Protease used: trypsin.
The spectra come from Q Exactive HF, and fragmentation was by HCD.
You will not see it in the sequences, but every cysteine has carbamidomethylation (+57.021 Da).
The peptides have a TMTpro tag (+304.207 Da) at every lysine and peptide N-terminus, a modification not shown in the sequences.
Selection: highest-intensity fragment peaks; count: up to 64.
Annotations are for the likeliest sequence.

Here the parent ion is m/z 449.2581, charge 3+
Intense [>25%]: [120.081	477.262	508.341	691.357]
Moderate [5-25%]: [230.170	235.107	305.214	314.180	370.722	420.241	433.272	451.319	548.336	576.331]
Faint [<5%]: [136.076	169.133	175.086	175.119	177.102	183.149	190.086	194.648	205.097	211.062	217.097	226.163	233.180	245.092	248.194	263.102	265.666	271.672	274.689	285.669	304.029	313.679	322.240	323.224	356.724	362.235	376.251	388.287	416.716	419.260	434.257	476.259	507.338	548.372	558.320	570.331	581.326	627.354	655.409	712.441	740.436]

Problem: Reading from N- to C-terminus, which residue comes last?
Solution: Lysine (K)

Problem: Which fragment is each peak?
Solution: 451.32 [y1], 226.16 [y1²⁺], 508.34 [y2], 655.41 [y3], 420.24 [b1], 477.26 [b2], 576.33 [b3], 691.36 [b4], 558.32 [b3-H2O], 548.34 [a3], 177.10 [internal FG-CO], 205.10 [internal FG], 235.11 [internal DF-CO], 263.10 [internal DF], 120.08 [imm F], 305.21 [intact tag]

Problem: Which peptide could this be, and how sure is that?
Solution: DGVDFGK
ID confidence: confident
Alternatives: none in contention

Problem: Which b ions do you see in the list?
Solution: b1, b2, b3 and b4.

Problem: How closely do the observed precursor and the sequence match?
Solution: The m/z calculates to 449.2584, so the error is -0.7 ppm.

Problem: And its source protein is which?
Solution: Fructose-bisphosphate aldolase B (Aldob, P00884), residues 141 to 147.